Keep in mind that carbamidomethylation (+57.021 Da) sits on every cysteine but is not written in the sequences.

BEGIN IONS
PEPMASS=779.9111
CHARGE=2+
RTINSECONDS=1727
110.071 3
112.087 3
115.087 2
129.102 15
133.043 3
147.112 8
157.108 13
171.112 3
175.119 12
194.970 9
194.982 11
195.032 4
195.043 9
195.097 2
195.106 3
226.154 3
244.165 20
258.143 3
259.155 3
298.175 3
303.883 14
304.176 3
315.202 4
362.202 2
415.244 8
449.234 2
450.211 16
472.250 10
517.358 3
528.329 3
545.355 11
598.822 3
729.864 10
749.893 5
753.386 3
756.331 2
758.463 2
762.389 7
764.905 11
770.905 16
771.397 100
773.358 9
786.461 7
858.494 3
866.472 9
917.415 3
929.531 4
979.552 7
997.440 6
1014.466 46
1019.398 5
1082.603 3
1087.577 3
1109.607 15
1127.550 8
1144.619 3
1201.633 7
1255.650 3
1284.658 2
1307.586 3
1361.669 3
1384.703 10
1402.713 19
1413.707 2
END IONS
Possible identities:
1. RFKIPGSPPESMGR, almost certain, 99%
Formula: C68H111N21O19S
Calculated monoisotopic mass: 1557.8086 Da
Error: -0.6 ppm
Bond coverage: 9 of 13
Neutral mass: 1557.808 Da
Residues whose order the peaks leave open: G6-S7, P8-E10, M12-G13
Peak labels:
mz,ion
112.087,Imm-R-NH3
157.108,y1-H2O
175.119,y1
304.176,b2
415.244,b3-NH3
450.211,y4
517.358,a4
528.329,b4-NH3
545.355,b4
598.822,b11++
756.331,y7-NH3
758.463,a7
770.905,prec-H2O++
771.397,prec-NH3++
773.358,y7
786.461,b7
917.415,y9
997.440,y10-NH3
1014.466,y10
1109.607,b10
1127.550,y11
1255.650,y12
1384.703,b13
1402.713,y13
Apparently also in the isolation window: RESVPPSIIMSSQK, charge 2, m/z 779.92; its peaks: y1 147.112, y3 362.202, y4 449.234, b4 472.250, b7 753.386, b8 866.472, b9 979.552, y10 1087.577, b12 1284.658

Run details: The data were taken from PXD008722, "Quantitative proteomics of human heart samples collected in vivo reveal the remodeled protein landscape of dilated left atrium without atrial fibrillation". This sample is of Homo sapiens origin. Sample conditions: material: right atrium biopsy; clinical group: mitral valve regurgitation; fraction: 2. Cleavage enzyme: trypsin. The instrument in this experiment was Q Exactive; ions were fragmented by HCD.